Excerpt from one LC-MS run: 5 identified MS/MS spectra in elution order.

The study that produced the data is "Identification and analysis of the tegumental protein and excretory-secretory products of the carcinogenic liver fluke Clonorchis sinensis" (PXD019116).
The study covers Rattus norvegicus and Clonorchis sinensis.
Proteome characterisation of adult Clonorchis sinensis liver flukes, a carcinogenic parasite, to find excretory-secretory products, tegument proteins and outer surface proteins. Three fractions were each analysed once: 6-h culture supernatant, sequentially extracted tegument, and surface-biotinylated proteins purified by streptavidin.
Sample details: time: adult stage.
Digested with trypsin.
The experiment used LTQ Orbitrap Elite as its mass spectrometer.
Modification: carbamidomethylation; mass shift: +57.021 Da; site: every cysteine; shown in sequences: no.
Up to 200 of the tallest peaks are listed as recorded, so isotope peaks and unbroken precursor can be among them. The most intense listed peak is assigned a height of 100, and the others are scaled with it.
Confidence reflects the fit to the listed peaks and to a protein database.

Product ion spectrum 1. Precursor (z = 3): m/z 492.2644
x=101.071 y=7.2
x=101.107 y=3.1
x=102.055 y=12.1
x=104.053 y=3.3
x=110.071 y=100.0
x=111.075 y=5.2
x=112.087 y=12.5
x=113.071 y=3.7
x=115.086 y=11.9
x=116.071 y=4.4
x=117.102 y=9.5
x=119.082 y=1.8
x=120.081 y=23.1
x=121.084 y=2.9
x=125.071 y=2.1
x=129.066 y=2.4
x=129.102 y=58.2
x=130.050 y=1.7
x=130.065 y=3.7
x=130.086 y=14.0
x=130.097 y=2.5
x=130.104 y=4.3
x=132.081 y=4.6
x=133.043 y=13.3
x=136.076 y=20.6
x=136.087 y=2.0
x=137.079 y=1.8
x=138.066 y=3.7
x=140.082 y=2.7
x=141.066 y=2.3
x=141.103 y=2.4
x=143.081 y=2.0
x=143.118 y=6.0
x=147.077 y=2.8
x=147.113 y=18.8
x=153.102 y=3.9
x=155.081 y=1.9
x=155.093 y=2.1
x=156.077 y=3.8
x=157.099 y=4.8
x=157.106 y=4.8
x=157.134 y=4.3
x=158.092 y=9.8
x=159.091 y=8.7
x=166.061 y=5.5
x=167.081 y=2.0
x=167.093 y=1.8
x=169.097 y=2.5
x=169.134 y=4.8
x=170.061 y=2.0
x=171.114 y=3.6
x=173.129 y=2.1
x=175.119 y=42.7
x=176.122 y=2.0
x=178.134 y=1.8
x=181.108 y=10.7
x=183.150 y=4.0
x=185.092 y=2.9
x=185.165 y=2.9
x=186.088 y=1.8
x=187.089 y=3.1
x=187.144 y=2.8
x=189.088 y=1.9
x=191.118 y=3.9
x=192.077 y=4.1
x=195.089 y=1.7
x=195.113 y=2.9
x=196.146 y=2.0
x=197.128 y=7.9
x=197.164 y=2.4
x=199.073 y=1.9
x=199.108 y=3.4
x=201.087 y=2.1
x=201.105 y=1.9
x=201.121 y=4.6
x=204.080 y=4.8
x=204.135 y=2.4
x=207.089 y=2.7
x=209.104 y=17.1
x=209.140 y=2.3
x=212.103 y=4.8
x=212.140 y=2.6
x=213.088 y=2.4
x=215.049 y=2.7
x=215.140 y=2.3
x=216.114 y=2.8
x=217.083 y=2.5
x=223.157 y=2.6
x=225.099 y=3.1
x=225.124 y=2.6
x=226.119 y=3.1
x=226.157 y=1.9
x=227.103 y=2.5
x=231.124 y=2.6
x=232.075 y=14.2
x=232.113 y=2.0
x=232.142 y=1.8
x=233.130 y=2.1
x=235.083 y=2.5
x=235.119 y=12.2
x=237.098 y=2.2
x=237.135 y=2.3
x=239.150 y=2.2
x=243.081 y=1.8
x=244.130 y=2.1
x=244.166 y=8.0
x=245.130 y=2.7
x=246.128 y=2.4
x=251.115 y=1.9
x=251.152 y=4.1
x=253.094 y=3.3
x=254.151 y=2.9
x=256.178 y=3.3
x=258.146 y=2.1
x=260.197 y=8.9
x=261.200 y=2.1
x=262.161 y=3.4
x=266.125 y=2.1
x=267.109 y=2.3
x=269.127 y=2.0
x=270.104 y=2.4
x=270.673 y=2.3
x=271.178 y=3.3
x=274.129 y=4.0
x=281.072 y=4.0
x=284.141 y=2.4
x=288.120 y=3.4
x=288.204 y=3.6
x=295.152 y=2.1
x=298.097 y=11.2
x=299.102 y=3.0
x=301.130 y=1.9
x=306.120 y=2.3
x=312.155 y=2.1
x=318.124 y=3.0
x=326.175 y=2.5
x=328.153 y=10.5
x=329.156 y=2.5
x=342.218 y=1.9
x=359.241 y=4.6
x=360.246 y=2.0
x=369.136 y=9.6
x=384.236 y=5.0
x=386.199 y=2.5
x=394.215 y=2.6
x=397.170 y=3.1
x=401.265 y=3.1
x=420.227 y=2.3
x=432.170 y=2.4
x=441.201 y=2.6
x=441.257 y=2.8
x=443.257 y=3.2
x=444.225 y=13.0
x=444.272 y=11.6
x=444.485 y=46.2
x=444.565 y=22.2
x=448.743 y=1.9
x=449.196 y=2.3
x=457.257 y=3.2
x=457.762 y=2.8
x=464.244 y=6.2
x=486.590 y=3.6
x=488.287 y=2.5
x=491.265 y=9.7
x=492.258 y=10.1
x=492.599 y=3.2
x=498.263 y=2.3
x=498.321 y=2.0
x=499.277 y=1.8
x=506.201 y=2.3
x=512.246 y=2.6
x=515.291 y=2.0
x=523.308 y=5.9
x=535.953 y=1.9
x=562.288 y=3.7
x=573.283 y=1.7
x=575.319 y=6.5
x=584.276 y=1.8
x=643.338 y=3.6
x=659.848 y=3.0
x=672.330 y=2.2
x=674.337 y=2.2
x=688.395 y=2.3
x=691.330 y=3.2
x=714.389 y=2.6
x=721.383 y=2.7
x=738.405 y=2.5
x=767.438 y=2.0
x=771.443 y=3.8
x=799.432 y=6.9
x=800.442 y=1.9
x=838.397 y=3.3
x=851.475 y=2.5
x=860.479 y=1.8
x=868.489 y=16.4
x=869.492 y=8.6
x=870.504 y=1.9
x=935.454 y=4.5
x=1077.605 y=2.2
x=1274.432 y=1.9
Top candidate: RVQRPFELNCR
Chance of being right: 0.90
Other contenders: nothing close
Theoretical neutral mass: 1473.7623 Da
Observed mass: 1473.771 Da
Marked peaks: 175.119 is y1; 449.196 is y3; 225.099 is y3^2; 562.288 is y4; 691.330 is y5; 838.397 is y6; 935.454 is y7; 659.848 is y10^2; 256.178 is b2; 384.236 is b3; 270.673 is b4^2; 457.257 is b7^2; 158.092 is y1-NH3; 318.124 is y2-NH3; 432.170 is y3-NH3; 239.150 is b2-NH3; 120.081 is b2-NH3^2; 523.308 is b4-NH3; 262.161 is b4-NH3^2; 767.438 is b6-NH3; 448.743 is b7-NH3^2; 486.590 is precursor-NH3^3; 101.071 is immonium Q; 102.055 is immonium E; 112.087 is immonium R-NH3; 133.043 is immonium C(cam); 176.122 is y1 M+1; 457.762 is b7^2 M+1

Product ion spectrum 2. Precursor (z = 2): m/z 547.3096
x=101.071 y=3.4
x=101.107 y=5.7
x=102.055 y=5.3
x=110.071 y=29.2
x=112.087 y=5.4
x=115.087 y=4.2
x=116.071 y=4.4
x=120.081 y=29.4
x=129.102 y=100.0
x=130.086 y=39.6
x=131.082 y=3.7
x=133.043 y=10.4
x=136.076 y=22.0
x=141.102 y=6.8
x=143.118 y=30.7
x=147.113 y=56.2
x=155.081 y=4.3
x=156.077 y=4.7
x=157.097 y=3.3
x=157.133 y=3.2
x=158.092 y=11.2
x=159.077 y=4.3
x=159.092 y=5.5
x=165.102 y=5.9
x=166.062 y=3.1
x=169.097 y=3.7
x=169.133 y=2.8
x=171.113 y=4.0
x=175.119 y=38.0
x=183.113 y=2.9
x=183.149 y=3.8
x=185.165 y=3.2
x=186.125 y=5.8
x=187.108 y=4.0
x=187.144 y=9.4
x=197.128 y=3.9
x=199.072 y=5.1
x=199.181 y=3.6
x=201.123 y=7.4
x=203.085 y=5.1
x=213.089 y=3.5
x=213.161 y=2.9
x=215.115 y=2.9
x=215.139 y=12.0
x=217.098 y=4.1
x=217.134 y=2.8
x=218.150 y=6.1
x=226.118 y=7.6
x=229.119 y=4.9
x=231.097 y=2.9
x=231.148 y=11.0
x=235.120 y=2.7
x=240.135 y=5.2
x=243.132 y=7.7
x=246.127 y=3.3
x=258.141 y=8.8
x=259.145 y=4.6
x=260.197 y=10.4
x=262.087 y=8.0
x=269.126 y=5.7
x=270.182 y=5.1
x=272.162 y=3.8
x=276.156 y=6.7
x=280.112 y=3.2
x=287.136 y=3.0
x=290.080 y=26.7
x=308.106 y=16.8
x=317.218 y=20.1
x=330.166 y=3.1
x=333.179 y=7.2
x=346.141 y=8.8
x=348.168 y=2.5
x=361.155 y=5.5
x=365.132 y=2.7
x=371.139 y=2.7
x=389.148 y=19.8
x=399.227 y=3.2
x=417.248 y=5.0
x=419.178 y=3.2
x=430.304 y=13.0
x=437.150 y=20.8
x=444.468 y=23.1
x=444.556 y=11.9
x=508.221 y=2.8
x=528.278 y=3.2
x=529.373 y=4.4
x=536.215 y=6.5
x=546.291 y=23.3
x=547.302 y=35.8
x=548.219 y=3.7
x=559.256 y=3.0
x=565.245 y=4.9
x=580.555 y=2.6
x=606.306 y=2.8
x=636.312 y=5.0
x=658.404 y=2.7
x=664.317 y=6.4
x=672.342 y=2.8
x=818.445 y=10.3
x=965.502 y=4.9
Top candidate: KFCEVLGLK
Chance of being right: 0.99
Other contenders: nothing close
Theoretical neutral mass: 1092.6002 Da
Observed mass: 1092.605 Da
Marked peaks: 147.113 is y1; 260.197 is y2; 317.218 is y3; 430.304 is y4; 529.373 is y5; 658.404 is y6; 818.445 is y7; 965.502 is y8; 565.245 is b4; 664.317 is b5; 129.102 is y1-H2O; 130.086 is y1-NH3; 419.178 is b3-NH3; 101.107 is a1; 270.182 is int. VLG; 371.139 is int. CEV-H2O; 389.148 is int. CEV; 437.150 is int. FCE; 536.215 is int. FCEV; 102.055 is immonium E; 120.081 is immonium F; 133.043 is immonium C(cam)

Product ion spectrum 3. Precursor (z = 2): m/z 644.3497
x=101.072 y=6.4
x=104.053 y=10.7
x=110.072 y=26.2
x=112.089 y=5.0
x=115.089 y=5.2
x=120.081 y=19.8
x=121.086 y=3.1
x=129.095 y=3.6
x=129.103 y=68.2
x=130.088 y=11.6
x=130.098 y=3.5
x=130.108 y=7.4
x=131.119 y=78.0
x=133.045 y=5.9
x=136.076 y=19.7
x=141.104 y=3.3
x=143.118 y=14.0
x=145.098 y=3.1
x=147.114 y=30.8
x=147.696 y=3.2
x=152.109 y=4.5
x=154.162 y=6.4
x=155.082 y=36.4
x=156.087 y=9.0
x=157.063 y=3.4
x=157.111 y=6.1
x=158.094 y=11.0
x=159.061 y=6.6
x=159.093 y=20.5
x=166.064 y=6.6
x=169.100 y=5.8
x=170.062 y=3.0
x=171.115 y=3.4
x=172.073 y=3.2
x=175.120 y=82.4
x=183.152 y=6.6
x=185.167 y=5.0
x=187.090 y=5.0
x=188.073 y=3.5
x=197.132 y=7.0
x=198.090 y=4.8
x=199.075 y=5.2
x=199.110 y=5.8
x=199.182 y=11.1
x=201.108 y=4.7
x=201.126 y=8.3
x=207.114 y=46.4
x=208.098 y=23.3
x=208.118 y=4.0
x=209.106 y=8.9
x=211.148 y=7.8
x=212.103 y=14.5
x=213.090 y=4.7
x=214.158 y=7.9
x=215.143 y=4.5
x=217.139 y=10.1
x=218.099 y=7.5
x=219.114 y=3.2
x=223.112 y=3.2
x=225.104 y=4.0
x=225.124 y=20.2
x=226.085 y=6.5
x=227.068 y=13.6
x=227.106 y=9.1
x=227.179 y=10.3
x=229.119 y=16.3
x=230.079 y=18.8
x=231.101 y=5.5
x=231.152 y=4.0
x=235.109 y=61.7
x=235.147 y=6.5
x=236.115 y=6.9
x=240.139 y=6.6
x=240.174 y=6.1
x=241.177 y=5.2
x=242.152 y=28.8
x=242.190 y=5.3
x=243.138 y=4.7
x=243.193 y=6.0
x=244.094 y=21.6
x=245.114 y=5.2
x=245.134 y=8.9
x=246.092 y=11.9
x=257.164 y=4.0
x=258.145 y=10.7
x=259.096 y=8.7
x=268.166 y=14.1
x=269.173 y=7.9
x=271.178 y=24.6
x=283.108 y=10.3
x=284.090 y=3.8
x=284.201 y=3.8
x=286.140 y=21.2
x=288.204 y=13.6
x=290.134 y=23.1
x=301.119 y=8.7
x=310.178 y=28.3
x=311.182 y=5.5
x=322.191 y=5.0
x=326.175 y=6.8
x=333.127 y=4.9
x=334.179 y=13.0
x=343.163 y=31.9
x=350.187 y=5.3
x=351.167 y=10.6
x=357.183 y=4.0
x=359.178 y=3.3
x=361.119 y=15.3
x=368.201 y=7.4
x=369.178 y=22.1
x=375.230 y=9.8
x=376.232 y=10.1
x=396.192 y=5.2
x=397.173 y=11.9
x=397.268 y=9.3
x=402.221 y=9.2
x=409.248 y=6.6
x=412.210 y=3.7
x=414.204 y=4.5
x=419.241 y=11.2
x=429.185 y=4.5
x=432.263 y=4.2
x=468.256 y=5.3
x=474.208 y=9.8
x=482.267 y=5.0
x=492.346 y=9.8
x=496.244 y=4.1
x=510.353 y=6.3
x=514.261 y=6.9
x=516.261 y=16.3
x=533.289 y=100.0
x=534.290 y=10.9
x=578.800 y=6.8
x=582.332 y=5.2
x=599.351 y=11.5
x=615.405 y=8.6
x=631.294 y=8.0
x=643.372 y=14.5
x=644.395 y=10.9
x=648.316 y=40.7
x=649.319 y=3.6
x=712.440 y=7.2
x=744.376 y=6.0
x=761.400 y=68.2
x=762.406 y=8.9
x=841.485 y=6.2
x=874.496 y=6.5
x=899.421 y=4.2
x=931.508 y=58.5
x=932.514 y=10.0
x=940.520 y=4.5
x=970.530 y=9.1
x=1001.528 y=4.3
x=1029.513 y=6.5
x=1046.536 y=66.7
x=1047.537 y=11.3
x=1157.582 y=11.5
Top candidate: LQN(deam)GILDNMIR
Chance of being right: 0.99
Other contenders: nothing close
Theoretical neutral mass: 1286.6653 Da
Observed mass: 1286.685 Da
Marked peaks: 175.120 is y1; 288.204 is y2; 419.241 is y3; 533.289 is y4; 648.316 is y5; 761.400 is y6; 931.508 is y8; 1046.536 is y9; 242.152 is b2; 357.183 is b3; 414.204 is b4; 157.111 is y1-H2O; 158.094 is y1-NH3; 271.178 is y2-NH3; 402.221 is y3-NH3; 516.261 is y4-NH3; 631.294 is y5-NH3; 744.376 is y6-NH3; 1029.513 is y9-NH3; 578.800 is y10-H2O^2; 225.124 is b2-NH3; 396.192 is b4-H2O; 397.173 is b4-NH3; 214.158 is a2; 286.140 is int. N(deam)GI; 343.163 is int. LDN; 359.178 is int. NMI; 361.119 is int. DNM; 474.208 is int. LDNM; 101.072 is immonium Q; 104.053 is immonium M; 112.089 is immonium R-NH3; 534.290 is y4 M+1; 649.319 is y5 M+1; 762.406 is y6 M+1; 932.514 is y8 M+1; 1047.537 is y9 M+1

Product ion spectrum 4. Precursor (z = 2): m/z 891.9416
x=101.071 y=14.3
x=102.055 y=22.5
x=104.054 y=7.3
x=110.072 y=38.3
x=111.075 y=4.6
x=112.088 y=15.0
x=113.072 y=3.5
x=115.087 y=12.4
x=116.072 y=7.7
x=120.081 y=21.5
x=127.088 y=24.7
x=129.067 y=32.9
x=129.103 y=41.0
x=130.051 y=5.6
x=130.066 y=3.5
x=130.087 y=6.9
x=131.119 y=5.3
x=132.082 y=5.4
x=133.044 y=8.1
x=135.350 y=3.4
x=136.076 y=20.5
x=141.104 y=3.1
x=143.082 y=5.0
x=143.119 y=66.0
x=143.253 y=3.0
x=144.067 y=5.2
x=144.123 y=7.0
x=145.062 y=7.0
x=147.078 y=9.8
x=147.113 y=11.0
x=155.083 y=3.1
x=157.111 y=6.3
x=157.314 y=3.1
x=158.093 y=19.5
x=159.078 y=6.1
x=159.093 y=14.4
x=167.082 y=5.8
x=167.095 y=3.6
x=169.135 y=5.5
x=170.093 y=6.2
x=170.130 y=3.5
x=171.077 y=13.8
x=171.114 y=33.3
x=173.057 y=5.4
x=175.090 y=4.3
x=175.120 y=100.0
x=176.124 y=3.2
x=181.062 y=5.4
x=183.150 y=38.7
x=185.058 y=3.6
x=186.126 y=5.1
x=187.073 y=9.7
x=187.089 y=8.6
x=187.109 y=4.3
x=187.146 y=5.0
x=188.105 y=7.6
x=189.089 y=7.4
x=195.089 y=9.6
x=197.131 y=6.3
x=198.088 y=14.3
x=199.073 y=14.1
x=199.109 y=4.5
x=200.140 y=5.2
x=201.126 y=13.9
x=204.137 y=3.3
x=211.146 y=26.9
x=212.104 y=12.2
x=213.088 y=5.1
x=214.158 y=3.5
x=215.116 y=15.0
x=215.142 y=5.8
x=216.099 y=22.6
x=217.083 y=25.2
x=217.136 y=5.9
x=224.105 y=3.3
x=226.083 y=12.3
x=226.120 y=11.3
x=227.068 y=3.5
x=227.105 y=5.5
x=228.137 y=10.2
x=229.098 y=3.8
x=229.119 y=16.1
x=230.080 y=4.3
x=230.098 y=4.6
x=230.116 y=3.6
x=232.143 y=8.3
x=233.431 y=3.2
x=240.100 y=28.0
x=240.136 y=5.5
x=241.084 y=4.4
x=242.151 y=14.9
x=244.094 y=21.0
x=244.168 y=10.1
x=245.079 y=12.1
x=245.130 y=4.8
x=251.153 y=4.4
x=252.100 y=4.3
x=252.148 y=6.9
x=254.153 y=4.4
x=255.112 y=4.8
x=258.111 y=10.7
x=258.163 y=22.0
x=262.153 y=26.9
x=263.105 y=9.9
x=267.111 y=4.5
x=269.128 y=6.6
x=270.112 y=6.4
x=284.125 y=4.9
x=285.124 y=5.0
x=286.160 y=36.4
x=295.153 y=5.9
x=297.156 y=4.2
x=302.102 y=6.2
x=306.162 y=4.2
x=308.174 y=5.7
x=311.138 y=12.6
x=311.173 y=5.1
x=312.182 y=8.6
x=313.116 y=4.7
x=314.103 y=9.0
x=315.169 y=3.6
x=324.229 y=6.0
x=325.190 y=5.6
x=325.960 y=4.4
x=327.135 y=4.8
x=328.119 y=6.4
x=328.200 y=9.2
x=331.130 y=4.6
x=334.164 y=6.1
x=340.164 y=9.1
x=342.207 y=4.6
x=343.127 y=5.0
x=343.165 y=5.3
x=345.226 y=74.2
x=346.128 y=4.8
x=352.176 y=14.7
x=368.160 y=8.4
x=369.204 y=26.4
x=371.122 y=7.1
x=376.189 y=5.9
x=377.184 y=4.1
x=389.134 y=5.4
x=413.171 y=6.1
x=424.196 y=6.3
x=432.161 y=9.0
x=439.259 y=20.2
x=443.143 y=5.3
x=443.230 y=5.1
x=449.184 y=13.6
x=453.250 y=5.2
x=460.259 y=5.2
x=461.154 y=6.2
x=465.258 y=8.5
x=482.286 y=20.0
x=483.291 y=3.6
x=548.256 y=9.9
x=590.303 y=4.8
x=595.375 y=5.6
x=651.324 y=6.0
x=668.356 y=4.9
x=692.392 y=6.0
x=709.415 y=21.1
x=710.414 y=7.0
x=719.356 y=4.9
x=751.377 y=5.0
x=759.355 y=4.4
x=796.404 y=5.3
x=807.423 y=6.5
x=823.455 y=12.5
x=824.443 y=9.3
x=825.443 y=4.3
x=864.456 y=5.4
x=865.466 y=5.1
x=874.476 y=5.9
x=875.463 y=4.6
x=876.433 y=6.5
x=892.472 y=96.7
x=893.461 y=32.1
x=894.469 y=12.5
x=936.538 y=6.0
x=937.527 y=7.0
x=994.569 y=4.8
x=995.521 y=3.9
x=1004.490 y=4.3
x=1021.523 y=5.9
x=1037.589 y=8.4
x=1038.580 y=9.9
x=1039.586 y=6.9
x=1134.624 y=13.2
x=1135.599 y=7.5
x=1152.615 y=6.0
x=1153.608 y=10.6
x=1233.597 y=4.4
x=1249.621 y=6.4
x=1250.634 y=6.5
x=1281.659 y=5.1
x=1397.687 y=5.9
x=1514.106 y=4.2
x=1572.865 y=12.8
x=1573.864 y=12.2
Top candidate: GLNTDEDTIN(deam)NILGHR
Chance of being right: 0.85
Other contenders: GLN(deam)TDEDTINNILGHR [0.10]
Positional isomers that this scan does not fully resolve.
Theoretical neutral mass: 1781.8544 Da
Observed mass: 1781.869 Da
Marked peaks (first sequence): 175.120 is y1; 312.182 is y2; 369.204 is y3; 482.286 is y4; 595.375 is y5; 709.415 is y6; 824.443 is y7; 937.527 is y8; 1038.580 is y9; 1153.608 is y10; 1397.687 is y12; 171.114 is b2; 157.111 is y1-H2O; 158.093 is y1-NH3; 295.153 is y2-NH3; 352.176 is y3-NH3; 465.258 is y4-NH3; 692.392 is y6-NH3; 807.423 is y7-NH3; 1135.599 is y10-H2O; 143.119 is a2; 308.174 is int. LGH; 313.116 is int. NTD-H2O; 328.119 is int. TDE-H2O; 331.130 is int. NTD; 343.165 is int. IN(deam)N; 346.128 is int. TDE; 461.154 is int. TDED; 102.055 is immonium E; 110.072 is immonium H; 112.088 is immonium R-NH3; 111.075 is immonium H M+1; 144.123 is a2 M+1; 176.124 is y1 M+1; 483.291 is y4 M+1; 710.414 is y6 M+1; 825.443 is y7 M+1; 1039.586 is y9 M+1

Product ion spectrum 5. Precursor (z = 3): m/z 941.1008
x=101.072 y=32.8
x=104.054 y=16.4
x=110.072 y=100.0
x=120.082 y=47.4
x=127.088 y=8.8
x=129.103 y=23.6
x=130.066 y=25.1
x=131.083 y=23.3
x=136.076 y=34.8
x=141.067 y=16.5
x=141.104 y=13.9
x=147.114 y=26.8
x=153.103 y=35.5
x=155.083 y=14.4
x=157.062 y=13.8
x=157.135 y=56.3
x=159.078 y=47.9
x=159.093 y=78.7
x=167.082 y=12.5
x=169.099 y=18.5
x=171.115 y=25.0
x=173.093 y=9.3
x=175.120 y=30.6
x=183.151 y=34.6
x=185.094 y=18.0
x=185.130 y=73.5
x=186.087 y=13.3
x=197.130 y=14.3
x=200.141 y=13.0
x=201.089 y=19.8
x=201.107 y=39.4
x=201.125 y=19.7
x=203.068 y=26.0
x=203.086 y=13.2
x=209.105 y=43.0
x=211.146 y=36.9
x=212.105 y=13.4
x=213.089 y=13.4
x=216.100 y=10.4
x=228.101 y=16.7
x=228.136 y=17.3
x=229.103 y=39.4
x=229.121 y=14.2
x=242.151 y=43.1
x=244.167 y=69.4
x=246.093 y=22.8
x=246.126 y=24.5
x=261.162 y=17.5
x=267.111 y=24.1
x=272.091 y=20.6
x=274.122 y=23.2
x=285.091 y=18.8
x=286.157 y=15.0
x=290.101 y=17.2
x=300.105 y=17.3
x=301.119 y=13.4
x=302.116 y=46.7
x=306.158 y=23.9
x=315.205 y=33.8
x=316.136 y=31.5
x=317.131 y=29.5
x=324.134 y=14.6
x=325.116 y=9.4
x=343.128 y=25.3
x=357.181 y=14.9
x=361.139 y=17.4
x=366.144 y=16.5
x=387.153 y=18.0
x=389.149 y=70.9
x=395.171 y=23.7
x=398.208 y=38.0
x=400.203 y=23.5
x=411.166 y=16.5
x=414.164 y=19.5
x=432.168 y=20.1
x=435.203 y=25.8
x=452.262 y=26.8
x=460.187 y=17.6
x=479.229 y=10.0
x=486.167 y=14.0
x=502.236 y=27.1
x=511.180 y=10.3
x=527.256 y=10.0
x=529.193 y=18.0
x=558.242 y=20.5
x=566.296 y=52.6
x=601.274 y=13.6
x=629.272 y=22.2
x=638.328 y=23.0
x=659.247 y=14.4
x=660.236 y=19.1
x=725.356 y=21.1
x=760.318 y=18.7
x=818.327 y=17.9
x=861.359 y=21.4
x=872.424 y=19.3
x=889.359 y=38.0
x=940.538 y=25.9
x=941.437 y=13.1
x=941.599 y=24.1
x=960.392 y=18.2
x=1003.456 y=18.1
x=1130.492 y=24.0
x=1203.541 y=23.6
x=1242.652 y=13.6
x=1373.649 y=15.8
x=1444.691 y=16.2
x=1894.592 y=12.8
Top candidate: ASSDANMASWDLQAGLAEMFSGEHAPK
Chance of being right: 0.99
Other contenders: nothing close
Theoretical neutral mass: 2820.2483 Da
Observed mass: 2820.281 Da
Marked peaks: 147.114 is y1; 244.167 is y2; 315.205 is y3; 452.262 is y4; 638.328 is y6; 725.356 is y7; 872.424 is y8; 1003.456 is y9; 502.236 is y9^2; 1203.541 is y11; 1373.649 is y13; 1444.691 is y14; 159.078 is b2; 361.139 is b4; 432.168 is b5; 129.103 is y1-H2O; 558.242 is y10-NH3^2; 141.067 is b2-H2O; 228.101 is b3-H2O; 343.128 is b4-H2O; 414.164 is b5-H2O; 529.193 is b6-NH3; 659.247 is b7-H2O; 660.236 is b7-NH3; 131.083 is a2; 242.151 is int. AGL; 272.091 is int. SSD-H2O; 290.101 is int. SSD; 306.158 is int. HAP; 317.131 is int. ANM; 324.134 is int. GEH; 389.149 is int. SWD; 395.171 is int. GEHA; 411.166 is int. SGEH; 435.203 is int. EHAP; 460.187 is int. ASWD; 101.072 is immonium Q; 104.054 is immonium M; 110.072 is immonium H; 120.082 is immonium F; 159.093 is immonium W